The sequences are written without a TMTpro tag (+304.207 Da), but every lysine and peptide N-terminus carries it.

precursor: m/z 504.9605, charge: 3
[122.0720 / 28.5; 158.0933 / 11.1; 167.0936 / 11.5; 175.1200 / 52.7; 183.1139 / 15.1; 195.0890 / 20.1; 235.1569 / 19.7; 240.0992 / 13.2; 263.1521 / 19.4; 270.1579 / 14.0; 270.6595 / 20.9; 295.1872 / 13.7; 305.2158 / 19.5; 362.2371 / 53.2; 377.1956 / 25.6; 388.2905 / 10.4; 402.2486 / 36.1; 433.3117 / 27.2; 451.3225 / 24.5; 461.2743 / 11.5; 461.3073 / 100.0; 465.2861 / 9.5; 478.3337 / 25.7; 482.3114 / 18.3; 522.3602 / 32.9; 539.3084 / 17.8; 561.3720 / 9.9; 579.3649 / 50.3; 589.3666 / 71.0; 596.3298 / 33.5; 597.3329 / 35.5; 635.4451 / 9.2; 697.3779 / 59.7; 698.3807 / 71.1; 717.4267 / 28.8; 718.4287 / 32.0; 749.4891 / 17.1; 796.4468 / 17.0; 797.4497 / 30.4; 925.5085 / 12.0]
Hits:
1. GVQQVTGHGGLR, confident
Modifications: only the fixed ones
Formula: C58[13C]7H110N20[15N]2O19
Error: +6.8 ppm
Share of listed intensity explained: 52%
Cleavages seen: 9 of 11
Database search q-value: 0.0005
Protein match: NADH dehydrogenase [ubiquinone] 1 alpha subcomplex subunit 12 (Ndufa12, Q7TMF3)
Protein positions: 10-21
Taxon: Mus musculus
Marked peaks: 158.0933 is y1-17, 167.0936 is int(GH-28), 175.1200 is y1, 195.0890 is int(GH), 270.1579 is y5(2+), 305.2158 is whole tag, 362.2371 is b1, 402.2486 is y4, 433.3117 is a2, 461.3073 is b2, 539.3084 is y5, 561.3720 is a3, 589.3666 is b3, 596.3298 is y6, 697.3779 is y7, 717.4267 is b4, 796.4468 is y8

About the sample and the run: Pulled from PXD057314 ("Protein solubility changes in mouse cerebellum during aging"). The biological source of the sample is Mus musculus. The sample: run type: fraction series; material: cerebellum; fraction: 64. The digest was prepared with trypsin. Run on Orbitrap Exploris 480, fragmented with HCD.